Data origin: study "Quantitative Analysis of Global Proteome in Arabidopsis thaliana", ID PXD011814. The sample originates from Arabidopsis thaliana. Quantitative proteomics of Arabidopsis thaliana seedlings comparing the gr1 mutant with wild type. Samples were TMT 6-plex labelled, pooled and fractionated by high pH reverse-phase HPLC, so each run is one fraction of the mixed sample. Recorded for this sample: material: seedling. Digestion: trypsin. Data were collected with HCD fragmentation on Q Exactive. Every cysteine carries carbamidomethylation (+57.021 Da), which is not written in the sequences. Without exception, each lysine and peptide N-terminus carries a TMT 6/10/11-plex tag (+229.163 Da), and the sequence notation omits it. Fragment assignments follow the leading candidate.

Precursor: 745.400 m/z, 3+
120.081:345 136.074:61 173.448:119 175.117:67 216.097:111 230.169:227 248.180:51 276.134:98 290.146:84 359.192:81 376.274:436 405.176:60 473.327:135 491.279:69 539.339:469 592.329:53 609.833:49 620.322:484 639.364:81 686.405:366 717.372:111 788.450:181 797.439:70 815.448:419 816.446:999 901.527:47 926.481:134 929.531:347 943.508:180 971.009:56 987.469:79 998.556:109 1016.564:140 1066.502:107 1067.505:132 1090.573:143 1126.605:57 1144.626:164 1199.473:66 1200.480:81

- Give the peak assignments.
  y1: 376.274
y2: 539.339
y3: 686.405
y4: 815.448
y5: 943.508
y6: 1090.573
b2: 491.279
b3: 620.322
b4: 717.372
b5: 816.446
b6: 929.531
b7: 1016.564
b8: 1144.626
y4-H2O: 797.439
y5-NH3: 926.481
b7-H2O: 998.556
b8-H2O: 1126.605
a3: 592.329
a5: 788.450
a6: 901.527
internal SQ: 216.097
internal QF: 276.134
internal FQE: 405.176
imm F: 120.081
imm Y: 136.074
intact tag: 230.169

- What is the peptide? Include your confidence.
  FNEPVLSQFQEFYK
Confidence: 0.99
Not ruled out: none close

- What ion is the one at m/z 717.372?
  The peak at m/z 717.372 is assigned to b4, which represents the first 4 residues (FNEP), charge 1+.

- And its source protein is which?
  Probable phosphoribosylformylglycinamidine synthase, chloroplastic/mitochondrial (At1g74260, Q9M8D3), residues 1212 to 1225; number of other genes with the same peptide: 4.